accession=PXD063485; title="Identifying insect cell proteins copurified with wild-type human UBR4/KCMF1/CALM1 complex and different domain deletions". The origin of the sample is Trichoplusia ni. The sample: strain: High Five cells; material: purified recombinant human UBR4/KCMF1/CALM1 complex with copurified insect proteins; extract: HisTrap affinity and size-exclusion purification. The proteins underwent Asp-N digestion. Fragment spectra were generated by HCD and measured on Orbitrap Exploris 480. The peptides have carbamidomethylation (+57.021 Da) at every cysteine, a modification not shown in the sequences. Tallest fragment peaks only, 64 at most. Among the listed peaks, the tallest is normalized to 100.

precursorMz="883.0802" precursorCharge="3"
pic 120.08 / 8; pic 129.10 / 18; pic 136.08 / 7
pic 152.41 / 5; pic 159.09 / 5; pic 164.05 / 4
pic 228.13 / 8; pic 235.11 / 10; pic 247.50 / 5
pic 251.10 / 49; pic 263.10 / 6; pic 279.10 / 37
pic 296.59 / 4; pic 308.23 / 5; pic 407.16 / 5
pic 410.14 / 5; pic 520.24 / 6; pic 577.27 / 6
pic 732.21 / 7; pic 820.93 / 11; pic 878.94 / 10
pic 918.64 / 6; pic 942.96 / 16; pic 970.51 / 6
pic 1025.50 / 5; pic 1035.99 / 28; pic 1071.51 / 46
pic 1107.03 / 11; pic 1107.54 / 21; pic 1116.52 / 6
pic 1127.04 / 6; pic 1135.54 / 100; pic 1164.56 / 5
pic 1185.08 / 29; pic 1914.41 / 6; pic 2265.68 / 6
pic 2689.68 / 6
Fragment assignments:
* 120.08 = imm(F)
* 136.08 = imm(Y)
* 159.09 = imm(W)
* 228.13 = internal-VGA
* 251.10 = a2+
* 279.10 = b2+
* 577.27 = b6+
* 820.93 = y14++
* 942.96 = y16++
* 1035.99 = y17++
* 1071.51 = y18++
* 1107.03 = y19++
* 1107.54 = y19++ 13C
* 1127.04 = y20-NH3++
* 1135.54 = y20++
* 1185.08 = y21++
Proposed sequence: DYVGAAWEDVVRCGGGKVRYFNE (fairly confident, 90%)
Modified residues: only the fixed ones
Elemental formula: C117H171N33O36S
Monoisotopic mass: 2646.2285 Da
Precursor error: -3.7 ppm
Matched intensity: 74%
Bonds covered: 7 of 22
Order taken from the database: D1-Y2, E8-D9, V10-E23